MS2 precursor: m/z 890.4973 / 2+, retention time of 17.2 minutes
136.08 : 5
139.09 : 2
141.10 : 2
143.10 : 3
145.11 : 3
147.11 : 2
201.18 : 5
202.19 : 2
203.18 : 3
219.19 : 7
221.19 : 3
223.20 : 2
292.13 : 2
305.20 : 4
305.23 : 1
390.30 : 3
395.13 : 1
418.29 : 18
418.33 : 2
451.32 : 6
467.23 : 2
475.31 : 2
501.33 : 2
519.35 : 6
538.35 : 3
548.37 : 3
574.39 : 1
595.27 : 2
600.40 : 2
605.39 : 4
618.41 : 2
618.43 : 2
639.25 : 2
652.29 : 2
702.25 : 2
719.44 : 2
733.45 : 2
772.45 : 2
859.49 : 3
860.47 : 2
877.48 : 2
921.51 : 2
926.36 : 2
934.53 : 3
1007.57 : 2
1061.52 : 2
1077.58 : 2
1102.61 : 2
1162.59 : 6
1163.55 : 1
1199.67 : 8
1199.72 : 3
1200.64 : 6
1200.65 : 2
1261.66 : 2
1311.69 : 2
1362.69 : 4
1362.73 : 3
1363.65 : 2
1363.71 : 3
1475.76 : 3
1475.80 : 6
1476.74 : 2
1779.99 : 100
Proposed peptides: {"(+304.21)-ITVTSDSSFSK(+304.21)": 0.99}
Mods: an iTRAQ 8-plex tag on the N-terminus and an iTRAQ 8-plex tag on K11
Error: -4.2 ppm
Matched intensity: 22%
Bonds covered: 7 of 10
Matched peaks:
418.29: b1
1162.59: y8
519.35: b2
451.32: y1
1362.69: y10
538.35: y2
859.49: y5
390.30: a1
1077.58: b8-H2O
600.40: b3-H2O
618.41: b3
772.45: y4
921.51: b6
501.33: b2-H2O
1261.66: y9
1311.69: b10-H2O

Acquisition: The sample originates from Arachis hypogaea. Experimental condition: run type: fraction series; material: shell; extract: high-pH reversed-phase peptide fraction; itraq channels: mixed treatment conditions. Protein cleavage by trypsin. The data come from TripleTOF 5600.